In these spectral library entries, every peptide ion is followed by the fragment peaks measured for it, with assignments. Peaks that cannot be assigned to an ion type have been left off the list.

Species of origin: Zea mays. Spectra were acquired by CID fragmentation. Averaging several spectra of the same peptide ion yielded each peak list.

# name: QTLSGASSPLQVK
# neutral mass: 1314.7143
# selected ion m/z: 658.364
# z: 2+
m/z;Abundance;label
230.109;11.09;b2
325.180;10.53;b3-H2O
343.195;11.72;b3
413.197;19.12;b4-NH3
430.225;9.43;b4
470.218;16.46;b5-NH3
540.274;11.96;b6-H2O
584.368;48.39;y5
649.351;96.44;prec-H2O^2+
671.399;37.21;y6
714.332;15.44;b8-H2O
758.432;81.88;y7
829.466;32.35;y8
886.486;85.64;y9
973.517;100.00;y10
1086.599;47.36;y11
Estimated confidence: 0.99

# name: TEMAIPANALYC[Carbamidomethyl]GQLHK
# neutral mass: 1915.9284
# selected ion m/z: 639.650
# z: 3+
m/z;Abundance;label
203.098;12.72;a2
231.092;12.43;b2
283.133;6.96;int(PAN)
354.170;10.47;int(PANA)
362.130;14.26;b3
405.176;2.87;a4
433.167;23.95;b4
518.256;5.40;a5
528.239;6.04;b5-H2O
546.251;11.46;b5
582.328;11.68;y5
686.335;100.00;y12^2+
742.356;25.90;y6
742.877;17.33;y13^2+
743.374;23.40;y13^2+ 13C
778.394;8.83;y14^2+
843.917;12.82;y15^2+
899.416;7.35;b9
905.416;38.57;y7
1018.500;15.94;y8
1089.532;5.73;y9
1203.583;6.37;y10
Estimated confidence: 0.99

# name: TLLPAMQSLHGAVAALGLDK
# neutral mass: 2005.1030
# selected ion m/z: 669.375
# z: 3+
m/z;Abundance;label
187.140;7.69;a2
215.135;11.73;b2
328.217;6.57;b3
432.237;7.76;y4
545.321;6.84;y5
560.294;36.16;y17^3+
597.989;13.68;y18^3+
616.358;7.79;y6
687.393;9.48;y7
690.375;7.09;y14^2+
755.894;13.18;y15^2+
786.460;5.64;y8
791.412;12.18;y16^2+
839.940;100.00;y17^2+
857.494;4.94;y9
896.481;27.73;y18^2+
914.521;14.21;y10
1051.578;9.49;y11
Estimated confidence: 0.99